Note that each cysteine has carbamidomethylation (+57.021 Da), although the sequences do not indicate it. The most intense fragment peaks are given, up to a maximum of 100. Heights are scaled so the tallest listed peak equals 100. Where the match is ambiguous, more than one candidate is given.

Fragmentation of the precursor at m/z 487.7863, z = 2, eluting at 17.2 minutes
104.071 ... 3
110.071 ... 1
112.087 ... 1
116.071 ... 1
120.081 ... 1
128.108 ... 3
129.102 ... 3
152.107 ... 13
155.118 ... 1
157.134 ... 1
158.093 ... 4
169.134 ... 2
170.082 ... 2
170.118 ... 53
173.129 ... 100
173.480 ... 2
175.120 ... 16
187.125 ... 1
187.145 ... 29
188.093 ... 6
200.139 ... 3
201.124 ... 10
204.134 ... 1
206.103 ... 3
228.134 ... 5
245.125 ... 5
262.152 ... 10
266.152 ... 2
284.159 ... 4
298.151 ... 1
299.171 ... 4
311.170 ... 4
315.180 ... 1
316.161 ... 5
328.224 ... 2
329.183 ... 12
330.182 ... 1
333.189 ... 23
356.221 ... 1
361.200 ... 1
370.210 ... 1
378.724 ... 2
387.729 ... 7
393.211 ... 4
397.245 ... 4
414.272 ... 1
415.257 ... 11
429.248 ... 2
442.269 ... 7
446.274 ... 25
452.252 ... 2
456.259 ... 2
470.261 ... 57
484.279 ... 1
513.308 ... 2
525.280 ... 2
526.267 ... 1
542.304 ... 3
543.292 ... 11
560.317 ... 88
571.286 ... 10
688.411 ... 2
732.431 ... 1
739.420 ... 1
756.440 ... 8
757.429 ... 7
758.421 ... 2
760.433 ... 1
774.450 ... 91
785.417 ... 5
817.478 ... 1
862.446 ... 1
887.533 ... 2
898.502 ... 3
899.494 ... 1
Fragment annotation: 173.129 (a2); 774.450 (y6); 560.317 (y5); 446.274 (y4); 333.189 (y3); 175.120 (y1); 329.183 (internal K(+86.04)N); 543.292 (y5-NH3); 415.257 (b3); 201.124 (b2); 262.152 (y2); 756.440 (y6-H2O); 757.429 (y6-NH3); 442.269 (internal LK(+86.04)N); 387.729 (y6++); 245.125 (y2-NH3); 316.161 (y3-NH3); 228.134 (internal NL); 299.171 (internal NLA); 158.093 (y1-NH3); 397.245 (b3-H2O); 542.304 (y5-H2O); 200.139 (internal NL-CO); 328.224 (internal LK(+86.04)); 378.724 (y6-H2O++); 513.308 (internal K(+86.04)NLA); 887.533 (y7); 429.248 (y4-NH3); 112.087 (immonium R-NH3); 315.180 (y3-H2O)
Leading candidate: SLK(+86.04)NLASR
Match probability: 0.90
Alternative assignments: none
Mods: hydroxyisobutyrylation on K3; Calculated mass: 973.5556 Da; Explained intensity: 66%; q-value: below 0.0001; Neutral mass: 973.558 Da

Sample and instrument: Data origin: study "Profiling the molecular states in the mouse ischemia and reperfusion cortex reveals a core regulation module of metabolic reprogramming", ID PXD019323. Sample species: Mus musculus. Proteolytic enzyme: trypsin. The peptide ions were fragmented by HCD; the mass spectrometer was Q Exactive Plus.